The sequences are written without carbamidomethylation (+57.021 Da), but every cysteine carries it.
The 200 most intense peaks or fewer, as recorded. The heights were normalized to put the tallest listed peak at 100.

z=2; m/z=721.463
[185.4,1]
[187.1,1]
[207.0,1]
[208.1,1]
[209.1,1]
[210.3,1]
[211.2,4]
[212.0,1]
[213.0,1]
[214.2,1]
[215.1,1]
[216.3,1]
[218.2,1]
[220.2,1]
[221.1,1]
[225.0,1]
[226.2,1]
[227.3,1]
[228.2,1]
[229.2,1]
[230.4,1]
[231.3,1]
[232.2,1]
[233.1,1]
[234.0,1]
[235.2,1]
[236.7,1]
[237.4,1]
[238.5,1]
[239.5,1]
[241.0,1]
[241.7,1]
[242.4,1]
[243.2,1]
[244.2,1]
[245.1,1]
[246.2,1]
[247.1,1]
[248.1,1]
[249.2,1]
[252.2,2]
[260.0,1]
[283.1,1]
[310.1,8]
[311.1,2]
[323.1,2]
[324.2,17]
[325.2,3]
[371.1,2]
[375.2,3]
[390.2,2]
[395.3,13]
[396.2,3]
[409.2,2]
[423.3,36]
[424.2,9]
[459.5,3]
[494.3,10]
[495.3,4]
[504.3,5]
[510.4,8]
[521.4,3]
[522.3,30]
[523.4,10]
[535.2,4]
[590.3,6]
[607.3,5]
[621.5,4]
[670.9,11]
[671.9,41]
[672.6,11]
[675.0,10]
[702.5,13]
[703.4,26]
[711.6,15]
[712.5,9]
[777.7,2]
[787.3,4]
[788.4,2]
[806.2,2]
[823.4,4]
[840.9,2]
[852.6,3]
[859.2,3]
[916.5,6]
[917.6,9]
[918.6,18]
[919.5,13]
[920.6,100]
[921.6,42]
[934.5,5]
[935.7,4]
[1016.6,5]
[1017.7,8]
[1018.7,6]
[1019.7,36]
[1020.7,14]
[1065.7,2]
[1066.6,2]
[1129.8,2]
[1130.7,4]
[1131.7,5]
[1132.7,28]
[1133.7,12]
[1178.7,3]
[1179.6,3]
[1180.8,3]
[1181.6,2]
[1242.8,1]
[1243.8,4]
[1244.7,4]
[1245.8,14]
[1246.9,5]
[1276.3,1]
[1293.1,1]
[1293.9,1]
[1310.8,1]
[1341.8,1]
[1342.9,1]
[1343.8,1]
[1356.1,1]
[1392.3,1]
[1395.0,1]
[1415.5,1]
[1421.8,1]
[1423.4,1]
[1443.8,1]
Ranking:
1. VPIIVPIMMLAIK(+4) [confident]
Mods: a SILAC label on K13
Theoretical neutral mass: 1440.9114 Da
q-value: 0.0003
Observed mass: 1440.911 Da
Ion assignments: 823.4: y7, 920.6: y8, 1019.7: y9, 510.4: y9++, 1132.7: y10, 1245.8: y11, 671.9: y12++, 310.1: b3, 423.3: b4, 522.3: b5, 1178.7: b11, 504.3: b5-H2O, 395.3: a4, 494.3: a5, 424.2: b4 iso1, 523.4: b5 iso1, 921.6: y8 iso1, 1020.7: y9 iso1, 1133.7: y10 iso1, 1246.9: y11 iso1

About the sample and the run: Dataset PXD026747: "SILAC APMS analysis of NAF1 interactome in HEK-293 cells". Derived from Homo sapiens. Conditions of this sample: strain: Flp-In T-REx 293; material: cells; time: 3 h induction. Protein digestion was performed with trypsin. The spectra were recorded on LTQ Orbitrap Elite. Fragment tolerance: 0.5 m/z.